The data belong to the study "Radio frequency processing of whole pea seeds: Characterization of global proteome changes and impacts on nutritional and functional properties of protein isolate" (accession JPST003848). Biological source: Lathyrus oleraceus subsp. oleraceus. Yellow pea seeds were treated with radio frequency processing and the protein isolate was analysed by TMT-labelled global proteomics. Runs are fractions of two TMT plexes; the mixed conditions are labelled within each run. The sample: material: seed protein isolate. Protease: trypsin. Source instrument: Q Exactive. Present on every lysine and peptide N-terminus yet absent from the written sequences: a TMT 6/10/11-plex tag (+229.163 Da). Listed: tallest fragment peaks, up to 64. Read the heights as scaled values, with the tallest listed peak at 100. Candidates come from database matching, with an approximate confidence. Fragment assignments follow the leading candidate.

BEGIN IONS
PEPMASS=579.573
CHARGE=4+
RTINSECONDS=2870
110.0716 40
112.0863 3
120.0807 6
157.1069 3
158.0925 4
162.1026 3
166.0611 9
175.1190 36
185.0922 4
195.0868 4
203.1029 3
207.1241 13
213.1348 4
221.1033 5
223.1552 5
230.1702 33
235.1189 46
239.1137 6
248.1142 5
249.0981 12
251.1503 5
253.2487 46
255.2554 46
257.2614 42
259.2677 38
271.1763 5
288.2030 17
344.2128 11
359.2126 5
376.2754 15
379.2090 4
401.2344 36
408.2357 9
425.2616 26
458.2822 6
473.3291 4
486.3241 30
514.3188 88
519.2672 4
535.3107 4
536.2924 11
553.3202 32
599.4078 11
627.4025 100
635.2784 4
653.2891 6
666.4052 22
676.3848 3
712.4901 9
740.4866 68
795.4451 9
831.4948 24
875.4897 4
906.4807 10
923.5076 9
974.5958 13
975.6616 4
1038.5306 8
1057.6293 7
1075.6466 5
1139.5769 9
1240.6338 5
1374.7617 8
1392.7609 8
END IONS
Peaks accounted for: y_1 = 175.1190, y_2 = 288.2030, y_3 = 425.2616, y_3²⁺ = 213.1348, y_4 = 553.3202, y_5 = 666.4052, y_6 = 795.4451, y_7 = 923.5076, y_8 = 1038.5306, y_9 = 1139.5769, y_10 = 1240.6338, b_1 = 344.2128, b_2 = 401.2344, b_3 = 514.3188, b_4 = 627.4025, b_5 = 740.4866, b_7 = 974.5958, b_8 = 1075.6466, b_11 = 1392.7609, y_1-H2O = 157.1069, y_1-NH3 = 158.0925, y_2-NH3 = 271.1763, y_3-NH3 = 408.2357, y_4-H2O = 535.3107, y_4-NH3 = 536.2924, y_7-NH3 = 906.4807, b_8-H2O = 1057.6293, b_11-H2O = 1374.7617, a_3 = 486.3241, a_4 = 599.4078, a_5 = 712.4901, int. TT-H2O = 185.0922, int. TT = 203.1029, int. PH-CO = 207.1241, int. HT-H2O = 221.1033, int. HL-CO = 223.1552, int. PH = 235.1189, int. HT = 239.1137, int. HL = 251.1503, int. LQH = 379.2090, int. PHTTTD = 653.2891, H immonium = 110.0716, R-NH3 immonium = 112.0863, whole tag = 230.1702
First choice: NGLLLPHTTTDQELQHLR
Chance of being right: 99%
Modified residues: only the fixed ones
Calculated mass: 2314.2596 Da
Matched intensity: 74%
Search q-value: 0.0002
From protein: Eukaryotic translation initiation factor 6 (EIF6, A0A9D5BJV4)
Organism: Pisum sativum
Measured neutral mass: 2314.263 Da